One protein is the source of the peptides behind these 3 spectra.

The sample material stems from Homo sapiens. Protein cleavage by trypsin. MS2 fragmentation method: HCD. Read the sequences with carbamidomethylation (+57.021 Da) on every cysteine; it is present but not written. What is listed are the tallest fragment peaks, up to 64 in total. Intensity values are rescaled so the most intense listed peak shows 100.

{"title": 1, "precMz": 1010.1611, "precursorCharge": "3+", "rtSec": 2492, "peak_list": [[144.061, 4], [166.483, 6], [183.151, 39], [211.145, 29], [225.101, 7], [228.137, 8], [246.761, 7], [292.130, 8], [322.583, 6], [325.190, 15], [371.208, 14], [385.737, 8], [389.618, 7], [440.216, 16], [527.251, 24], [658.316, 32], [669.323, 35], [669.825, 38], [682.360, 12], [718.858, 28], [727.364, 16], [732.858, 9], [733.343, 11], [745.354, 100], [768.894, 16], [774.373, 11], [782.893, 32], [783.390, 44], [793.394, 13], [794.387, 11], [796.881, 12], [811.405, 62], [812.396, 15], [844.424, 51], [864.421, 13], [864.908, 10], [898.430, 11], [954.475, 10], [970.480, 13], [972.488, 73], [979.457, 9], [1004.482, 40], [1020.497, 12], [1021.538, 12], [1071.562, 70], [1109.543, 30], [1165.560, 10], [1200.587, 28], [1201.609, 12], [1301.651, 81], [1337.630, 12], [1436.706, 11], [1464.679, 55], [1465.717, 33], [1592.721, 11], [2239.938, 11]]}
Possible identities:
  PINDNKEPLNSDVQYTEVQVSSAESHK	confident, 99%
Peak labels: 745.35 is y7, 1301.65 is y12, 972.49 is y9, 1071.56 is y10, 811.41 is b7, 1464.68 is y13, 844.42 is y8, 783.39 is b14^2 13C, 1004.48 is y18^2, 183.15 is a2, 669.83 is b12^2 13C, 669.32 is b12^2, 782.89 is b14^2, 658.32 is y6, 1109.54 is y20^2, 211.15 is b2, 1200.59 is y11, 718.86 is b13^2, 527.25 is PLNSD internal, 440.22 is b4, 325.19 is b3, 371.21 is y3, 793.39 is b7-H2O, 864.42 is b15^2, 970.48 is b17-H2O^2, 1021.54 is b9, 1337.63 is b12, 682.36 is b6, 796.88 is y14^2, 1020.50 is b18-NH3^2, 1436.71 is b13, 794.39 is b7-NH3, 774.37 is b14-NH3^2, 1165.56 is y21-NH3^2, 954.48 is y9-H2O, 979.46 is b17^2, 732.86 is y13^2, 228.14 is IN internal, 292.13 is QY internal, 225.10 is SH internal

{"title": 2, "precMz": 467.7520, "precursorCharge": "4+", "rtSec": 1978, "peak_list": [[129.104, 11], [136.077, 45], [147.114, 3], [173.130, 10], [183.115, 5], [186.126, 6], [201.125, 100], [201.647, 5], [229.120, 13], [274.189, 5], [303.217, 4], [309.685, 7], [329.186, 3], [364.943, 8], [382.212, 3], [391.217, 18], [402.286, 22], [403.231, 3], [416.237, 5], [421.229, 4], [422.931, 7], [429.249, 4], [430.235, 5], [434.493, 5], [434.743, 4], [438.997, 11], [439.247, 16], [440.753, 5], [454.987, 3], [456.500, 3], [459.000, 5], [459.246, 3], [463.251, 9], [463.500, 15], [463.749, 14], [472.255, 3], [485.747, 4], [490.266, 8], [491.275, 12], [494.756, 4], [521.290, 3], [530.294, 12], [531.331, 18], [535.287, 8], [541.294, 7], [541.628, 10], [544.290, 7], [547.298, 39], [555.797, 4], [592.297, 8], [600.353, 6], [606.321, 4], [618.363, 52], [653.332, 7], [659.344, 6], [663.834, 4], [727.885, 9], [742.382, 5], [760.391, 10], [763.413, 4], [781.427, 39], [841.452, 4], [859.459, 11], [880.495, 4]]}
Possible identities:
  DLGKKDTETVYSEVRK	confident, 99%
Peak labels: 201.13 is a2, 618.36 is y5, 136.08 is Imm-Y, 547.30 is y14^3, 781.43 is y6, 402.29 is y3, 531.33 is y4, 391.22 is y6^2, 439.25 is y15^4 13C, 463.50 is precursor-NH3^4, 463.75 is precursor-NH3^4 13C, 229.12 is b2, 491.28 is y8^2, 129.10 is y1-H2O, 439.00 is y15^4, 463.25 is precursor-H2O^4, 727.89 is y12^2, 535.29 is b10-H2O^2, 309.69 is y5^2, 544.29 is b10^2, 186.13 is GK internal, 600.35 is y5-H2O, 201.65 is y3^2, 440.75 is y7^2, 494.76 is b9^2, 606.32 is y10^2, 555.80 is y9^2, 880.50 is y7, 303.22 is y2, 485.75 is b9-H2O^2, 763.41 is y6-H2O, 429.25 is GKKD internal, 663.83 is y11^2, 472.26 is SEVR internal, 329.19 is b6^2, 147.11 is y1, 382.21 is y6-H2O^2

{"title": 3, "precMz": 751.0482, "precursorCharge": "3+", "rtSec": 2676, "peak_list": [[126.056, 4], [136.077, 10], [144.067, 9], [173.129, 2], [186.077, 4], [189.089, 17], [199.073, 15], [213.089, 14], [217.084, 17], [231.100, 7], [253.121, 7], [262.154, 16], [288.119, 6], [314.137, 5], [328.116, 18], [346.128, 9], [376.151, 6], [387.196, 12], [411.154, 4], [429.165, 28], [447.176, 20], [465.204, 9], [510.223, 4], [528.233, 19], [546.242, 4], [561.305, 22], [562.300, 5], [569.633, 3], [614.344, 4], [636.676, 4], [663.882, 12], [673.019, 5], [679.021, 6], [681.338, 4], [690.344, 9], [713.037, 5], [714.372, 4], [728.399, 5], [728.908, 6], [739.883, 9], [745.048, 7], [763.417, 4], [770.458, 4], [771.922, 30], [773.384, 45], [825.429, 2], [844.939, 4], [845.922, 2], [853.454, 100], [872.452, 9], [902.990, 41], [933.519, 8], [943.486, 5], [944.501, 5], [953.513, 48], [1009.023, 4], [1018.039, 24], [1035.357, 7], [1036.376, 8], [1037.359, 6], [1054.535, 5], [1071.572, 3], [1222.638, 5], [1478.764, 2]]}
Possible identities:
  DTETVYSEVRKAVPDAVESR	confident, 99%
Peak labels: 853.45 is y15^2, 953.51 is y17^2, 773.38 is y7, 902.99 is y16^2, 771.92 is y14^2, 429.17 is b4-H2O, 1018.04 is y18^2, 561.31 is y5, 447.18 is b4, 528.23 is b5-H2O, 328.12 is b3-H2O, 217.08 is b2, 189.09 is a2, 262.15 is y2, 199.07 is b2-H2O, 213.09 is PD internal, 387.20 is y7^2, 663.88 is y12^2, 136.08 is Imm-Y, 739.88 is b13^2, 872.45 is y8, 690.34 is b12^2, 346.13 is b3, 745.05 is precursor-H2O^3, 231.10 is TE internal, 679.02 is y18^3, 943.49 is y9, 728.40 is y13^2, 944.50 is y17-H2O^2, 844.94 is y15-NH3^2, 546.24 is b5, 681.34 is b12-H2O^2, 1009.02 is y18-H2O^2, 614.34 is y11^2, 763.42 is y14-NH3^2, 1478.76 is b13, 845.92 is b15^2

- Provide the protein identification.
  Platelet endothelial cell adhesion molecule (PECAM1, P16284).

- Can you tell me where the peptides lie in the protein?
  PINDNKEPLNSDVQYTEVQVSSAESHK (676-702), DLGKKDTETVYSEVRK (703-718), DTETVYSEVRKAVPDAVESR (708-727).

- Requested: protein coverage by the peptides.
  Residues covered: 52; residues in the protein: 738; coverage: 7%.